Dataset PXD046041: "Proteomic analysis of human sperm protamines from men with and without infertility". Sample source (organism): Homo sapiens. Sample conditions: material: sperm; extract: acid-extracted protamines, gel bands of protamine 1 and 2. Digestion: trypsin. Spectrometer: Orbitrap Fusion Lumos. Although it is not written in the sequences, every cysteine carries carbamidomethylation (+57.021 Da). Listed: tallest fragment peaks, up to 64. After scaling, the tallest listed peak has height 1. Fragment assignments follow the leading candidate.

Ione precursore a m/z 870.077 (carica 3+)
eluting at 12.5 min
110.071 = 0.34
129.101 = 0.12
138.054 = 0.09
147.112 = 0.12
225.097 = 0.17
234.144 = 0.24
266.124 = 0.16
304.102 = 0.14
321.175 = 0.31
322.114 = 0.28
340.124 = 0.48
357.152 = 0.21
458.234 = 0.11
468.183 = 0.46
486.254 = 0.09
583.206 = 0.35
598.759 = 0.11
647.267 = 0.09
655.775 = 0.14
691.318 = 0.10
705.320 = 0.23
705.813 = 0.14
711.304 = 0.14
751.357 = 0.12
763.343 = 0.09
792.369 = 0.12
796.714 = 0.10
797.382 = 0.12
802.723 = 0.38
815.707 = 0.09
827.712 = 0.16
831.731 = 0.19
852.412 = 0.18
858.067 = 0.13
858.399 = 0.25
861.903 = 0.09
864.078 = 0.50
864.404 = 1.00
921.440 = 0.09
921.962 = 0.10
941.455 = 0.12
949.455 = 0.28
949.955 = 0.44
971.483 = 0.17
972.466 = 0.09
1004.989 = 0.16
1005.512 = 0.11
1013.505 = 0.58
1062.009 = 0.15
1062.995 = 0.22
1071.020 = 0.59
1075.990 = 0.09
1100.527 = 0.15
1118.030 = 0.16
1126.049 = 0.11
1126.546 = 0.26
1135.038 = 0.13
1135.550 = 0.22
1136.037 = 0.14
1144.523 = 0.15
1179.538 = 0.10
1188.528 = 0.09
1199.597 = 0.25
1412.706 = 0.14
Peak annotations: 147.112 y1 +K, 234.144 y2 +S, 321.175 y3 +S, 458.234 y4 +H, 971.483 y8, 486.254 y8(2+), 1135.550 y19(2+), 1075.990 b18(2+), 1144.523 b19(2+) +H, 129.101 y1-18, 941.455 y16-18(2+), 1062.995 y18-17(2+), 1126.546 y19-18(2+), 322.114 b3-17, 225.097 b4-18(2+), 691.318 b6-18, 1179.538 b20-17(2+), 864.078 parent-18(3+), 864.404 parent-17(3+), 110.071 Imm-H
Possible sequences:
1. NSHQNKGH[Oxidation]YQNVVDVREEHSSK (prob. 0.30)